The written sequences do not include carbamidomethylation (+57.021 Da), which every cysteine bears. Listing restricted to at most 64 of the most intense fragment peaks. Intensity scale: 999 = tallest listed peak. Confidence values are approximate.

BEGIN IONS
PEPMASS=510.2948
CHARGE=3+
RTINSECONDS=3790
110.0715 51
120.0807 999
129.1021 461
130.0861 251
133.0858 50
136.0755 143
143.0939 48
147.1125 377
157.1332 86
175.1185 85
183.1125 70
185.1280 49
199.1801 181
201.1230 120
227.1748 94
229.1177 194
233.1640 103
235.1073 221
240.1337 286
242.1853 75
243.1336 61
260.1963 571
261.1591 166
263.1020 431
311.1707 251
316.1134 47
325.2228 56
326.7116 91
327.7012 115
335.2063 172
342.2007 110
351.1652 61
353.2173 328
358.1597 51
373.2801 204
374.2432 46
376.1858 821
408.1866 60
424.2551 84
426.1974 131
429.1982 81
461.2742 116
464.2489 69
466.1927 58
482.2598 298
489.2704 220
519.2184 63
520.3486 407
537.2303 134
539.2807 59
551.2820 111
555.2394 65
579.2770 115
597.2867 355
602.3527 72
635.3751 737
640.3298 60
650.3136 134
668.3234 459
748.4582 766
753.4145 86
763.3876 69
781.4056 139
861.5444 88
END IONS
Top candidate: (-17.03)-QKIEDALIDFLLK
Conf.: 0.99
Share of listed intensity explained: 84%
Protein match: DUF1911 domain-containing protein (Cthe_2010, A3DGZ5)
Position in protein: 130-142
What each peak is: {"147.1125": "y1", "260.1963": "y2", "373.2801": "y3", "520.3486": "y4", "635.3751": "y5", "748.4582": "y6", "861.5444": "y7", "240.1337": "b2", "353.2173": "b3", "482.2598": "b4", "597.2867": "b5", "668.3234": "b6", "781.4056": "b7", "129.1021": "y1-18", "130.0861": "y1-17", "242.1853": "y2-18", "335.2063": "b3-18", "464.2489": "b4-18", "579.2770": "b5-18", "650.3136": "b6-18", "325.2228": "a3", "640.3298": "a6", "753.4145": "a7", "157.1332": "int AL-28", "185.1280": "int AL", "199.1801": "int LI-28", "201.1230": "int ID-28", "227.1748": "int LI", "229.1177": "int ID", "233.1640": "int FL-28", "235.1073": "int DF-28", "243.1336": "int IE", "261.1591": "int FL", "263.1020": "int DF", "316.1134": "int EDA", "342.2007": "int LID", "358.1597": "int IED", "374.2432": "int FLL", "376.1858": "int IDF", "429.1982": "int IEDA", "489.2704": "int LIDF", "120.0807": "F immonium"}

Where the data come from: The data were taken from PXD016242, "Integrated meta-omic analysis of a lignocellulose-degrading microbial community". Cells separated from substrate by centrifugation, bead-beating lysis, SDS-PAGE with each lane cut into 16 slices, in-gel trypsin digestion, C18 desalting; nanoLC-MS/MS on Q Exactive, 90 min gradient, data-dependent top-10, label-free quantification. Sample details: organism: SEM1b microbial consortium (Ruminiclostridium thermocellum, Coprothermobacter proteolyticus, Methanothermobacter thermautotrophicus and others); material: cells from culture; medium: spruce cellulose medium; time: 18 h. Digestion enzyme: trypsin. Spectra were acquired by HCD fragmentation; the instrument was Q Exactive.